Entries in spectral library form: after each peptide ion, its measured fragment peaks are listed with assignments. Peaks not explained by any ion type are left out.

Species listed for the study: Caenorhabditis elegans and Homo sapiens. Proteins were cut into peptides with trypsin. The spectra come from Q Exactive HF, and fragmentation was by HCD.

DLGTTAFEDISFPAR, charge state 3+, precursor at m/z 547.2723
* 120.081 65 [immonium F]
* 141.102 9 [PA-CO internal]
* 169.097 7 [PA internal]
* 172.108 6 [y3^2]
* 173.092 4 [TA internal]
* 175.119 26 [y1]
* 201.124 97 [a2]
* 227.066 4 [ED-H2O internal]
* 229.118 18 [b2]
* 245.077 5 [ED internal]
* 277.119 7 [FE internal]
* 286.140 6 [b3]
* 326.182 32 [y3-NH3]
* 343.209 53 [y3]
* 369.176 4 [b4-H2O]
* 392.145 13 [FED internal]
* 470.224 5 [b5-H2O]
* 490.278 35 [y4]
* 559.275 9 [b6]
* 577.310 100 [y5]
* 690.394 16 [y6]
* 805.420 18 [y7]
* 934.462 12 [y8]
* 1081.535 9 [y9]
Reliability: firm

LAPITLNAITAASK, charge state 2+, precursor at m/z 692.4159
* 129.102 8 [y1-H2O]
* 130.087 5 [y1-NH3]
* 141.103 3 [AP-CO internal]
* 147.113 7 [y1]
* 157.134 14 [a2]
* 169.098 4 [AP internal]
* 183.149 100 [PI-CO internal]
* 185.129 8 [b2]
* 187.144 6 [IT-CO internal]
* 211.144 39 [PI internal]
* 215.139 10 [IT internal]
* 216.136 3 [y2-H2O]
* 234.145 13 [y2]
* 282.182 9 [b3]
* 294.181 12 [PIT-H2O internal]
* 299.171 5 [LNA internal]
* 305.182 7 [y3]
* 312.192 24 [PIT internal]
* 376.219 11 [y4]
* 400.219 7 [TLNA internal]
* 425.274 5 [PITL internal]
* 477.267 20 [y5]
* 539.320 3 [PITLN internal]
* 590.352 10 [y6]
* 591.348 12 [y12-H2O^2]
* 600.353 17 [y12^2]
* 610.359 6 [PITLNA internal]
* 661.389 13 [y7]
* 775.431 25 [y8]
* 888.517 20 [y9]
* 971.554 3 [y10-H2O]
* 989.563 54 [y10]
* 1102.646 10 [y11]
* 1199.704 6 [y12]
Reliability: firm

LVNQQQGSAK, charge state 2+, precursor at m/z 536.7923
* 84.045 19 [immonium Q-NH3]
* 84.082 39 [immonium K-NH3]
* 86.097 95 [immonium L/I]
* 87.056 9 [immonium N]
* 129.103 59 [y1-H2O]
* 130.087 27 [y1-NH3]
* 147.113 51 [y1]
* 185.165 100 [a2]
* 213.160 27 [b2]
* 218.149 27 [y2]
* 243.110 14 [NQ internal]
* 362.206 18 [y4]
* 473.236 10 [y5-NH3]
* 490.264 12 [y5]
* 601.293 11 [y6-NH3]
* 843.394 10 [y8-NH3]
* 860.426 39 [y8]
Reliability: firm

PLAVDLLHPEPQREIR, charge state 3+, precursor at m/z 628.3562
* 143.118 10 [AV-CO internal]
* 157.134 13 [LA-CO internal]
* 171.113 7 [AV internal]
* 175.119 27 [y1]
* 183.149 90 [a2]
* 185.128 10 [LA internal]
* 211.144 49 [b2]
* 251.150 14 [LH internal]
* 282.182 30 [b3]
* 286.140 8 [AVD internal]
* 288.204 31 [y2]
* 399.225 7 [LAVD internal]
* 399.734 11 [y6^2]
* 512.780 24 [y8^2]
* 581.310 25 [y9^2]
* 637.854 15 [y10^2]
* 694.396 58 [y11^2]
* 751.909 45 [y12^2]
* 798.457 10 [y6]
* 801.444 33 [y13^2]
* 828.449 12 [y14-NH3^2]
* 836.962 100 [y14^2]
* 893.503 43 [y15^2]
* 1007.526 19 [y8-NH3]
* 1024.561 15 [y8]
Reliability: firm